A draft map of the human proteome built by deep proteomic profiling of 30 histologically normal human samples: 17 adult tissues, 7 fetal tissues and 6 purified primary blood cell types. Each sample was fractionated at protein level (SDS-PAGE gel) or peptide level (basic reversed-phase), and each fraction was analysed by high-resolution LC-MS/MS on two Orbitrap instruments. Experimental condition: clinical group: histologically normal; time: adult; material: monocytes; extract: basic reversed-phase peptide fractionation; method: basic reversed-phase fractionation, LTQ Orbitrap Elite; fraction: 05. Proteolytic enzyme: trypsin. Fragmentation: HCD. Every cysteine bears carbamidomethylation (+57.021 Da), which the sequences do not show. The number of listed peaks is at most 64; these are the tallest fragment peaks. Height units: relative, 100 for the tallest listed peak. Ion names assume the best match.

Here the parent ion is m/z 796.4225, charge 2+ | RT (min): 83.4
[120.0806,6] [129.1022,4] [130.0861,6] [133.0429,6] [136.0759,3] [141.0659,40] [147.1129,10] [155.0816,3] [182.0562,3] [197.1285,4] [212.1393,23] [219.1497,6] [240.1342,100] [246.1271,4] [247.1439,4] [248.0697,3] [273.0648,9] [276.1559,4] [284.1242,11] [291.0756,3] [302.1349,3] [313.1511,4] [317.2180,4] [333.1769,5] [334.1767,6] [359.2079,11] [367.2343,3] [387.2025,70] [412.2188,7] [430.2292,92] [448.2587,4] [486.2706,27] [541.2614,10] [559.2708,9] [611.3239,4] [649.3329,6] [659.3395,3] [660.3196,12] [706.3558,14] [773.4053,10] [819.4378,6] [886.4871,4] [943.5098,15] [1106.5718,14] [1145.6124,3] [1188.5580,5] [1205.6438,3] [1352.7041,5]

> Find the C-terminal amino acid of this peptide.
K, lysine.

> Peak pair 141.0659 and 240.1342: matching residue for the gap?
A residue mass of 99.0684, that of valine (V), matches the observed gap of 99.0683.

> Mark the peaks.
147.1129 [y1] | 276.1559 [y2] | 333.1769 [y3] | 430.2292 [y4] | 559.2708 [y5] | 660.3196 [y6] | 773.4053 [y7] | 886.4871 [y8] | 943.5098 [y9] | 1106.5718 [y10] | 1205.6438 [y11] | 1352.7041 [y12] | 141.0659 [b1] | 240.1342 [b2] | 387.2025 [b3] | 486.2706 [b4] | 649.3329 [b5] | 706.3558 [b6] | 819.4378 [b7] | 129.1022 [y1-H2O] | 130.0861 [y1-NH3] | 412.2188 [y4-H2O] | 541.2614 [y5-H2O] | 212.1393 [a2] | 359.2079 [a3] | 155.0816 [PG internal] | 219.1497 [VF-CO internal] | 247.1439 [VF internal] | 284.1242 [EPG internal] | 334.1767 [YGL internal] | 120.0806 [F immonium] | 136.0759 [Y immonium]

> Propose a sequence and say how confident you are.
1. [Carbamyl]-PVFVYGLLTEPGEK, very strong

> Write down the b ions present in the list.
b1, b2, b3, b4, b5, b6 and b7.

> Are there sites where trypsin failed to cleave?
No site was missed.

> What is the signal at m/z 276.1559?
The m/z 276.1559 peak is y2, meaning the last 2 residues (EK), charge 1+.

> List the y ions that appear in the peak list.
y1, y2, y3, y4, y5, y6, y7, y8, y9, y10, y11 and y12.